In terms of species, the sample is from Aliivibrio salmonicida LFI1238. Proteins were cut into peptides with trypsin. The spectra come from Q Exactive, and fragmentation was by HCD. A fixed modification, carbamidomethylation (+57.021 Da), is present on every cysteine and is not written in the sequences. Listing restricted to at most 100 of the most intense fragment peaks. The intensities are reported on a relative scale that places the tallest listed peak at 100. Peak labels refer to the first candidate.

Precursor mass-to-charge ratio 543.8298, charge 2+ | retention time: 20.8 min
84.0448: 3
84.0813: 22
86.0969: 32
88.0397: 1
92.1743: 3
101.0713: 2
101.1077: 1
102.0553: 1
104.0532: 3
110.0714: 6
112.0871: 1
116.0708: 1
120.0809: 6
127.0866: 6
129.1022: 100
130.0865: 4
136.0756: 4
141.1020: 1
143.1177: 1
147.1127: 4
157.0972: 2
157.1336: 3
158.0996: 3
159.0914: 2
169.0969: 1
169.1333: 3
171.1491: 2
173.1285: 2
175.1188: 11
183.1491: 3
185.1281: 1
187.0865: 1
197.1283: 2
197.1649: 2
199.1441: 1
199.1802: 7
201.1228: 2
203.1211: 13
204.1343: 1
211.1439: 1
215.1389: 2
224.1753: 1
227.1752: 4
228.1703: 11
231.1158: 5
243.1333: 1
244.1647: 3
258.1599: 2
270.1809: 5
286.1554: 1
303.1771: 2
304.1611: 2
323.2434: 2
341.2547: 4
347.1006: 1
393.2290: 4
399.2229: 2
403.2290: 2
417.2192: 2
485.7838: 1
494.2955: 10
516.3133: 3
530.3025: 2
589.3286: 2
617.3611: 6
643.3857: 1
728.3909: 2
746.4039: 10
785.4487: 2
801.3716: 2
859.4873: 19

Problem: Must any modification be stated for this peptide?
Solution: Negative.

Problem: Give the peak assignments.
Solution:
- 175.1188: y1 +R
- 304.1611: y2 +E
- 403.2290: y3 +V
- 516.3133: y4 +L
- 617.3611: y5 +T
- 746.4039: y6 +E
- 859.4873: y7 +L
- 494.2955: y8^2 +K
- 228.1703: b2 +VK
- 341.2547: b3 +L
- 728.3909: y6-H2O
- 485.7838: y8-NH3^2
- 211.1439: b2-NH3
- 323.2434: b3-H2O
- 84.0448: E-H2O immonium
- 84.0813: K-NH3 immonium
- 86.0969: L/I immonium
- 101.1077: K immonium
- 102.0553: E immonium
- 112.0871: R-NH3 immonium

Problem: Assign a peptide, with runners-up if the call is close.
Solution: VKLETLVER
Confidence in the match: 0.99

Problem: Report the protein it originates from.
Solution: Peptide chain release factor 1 (prfA, B6EHH5), residues 7 to 15.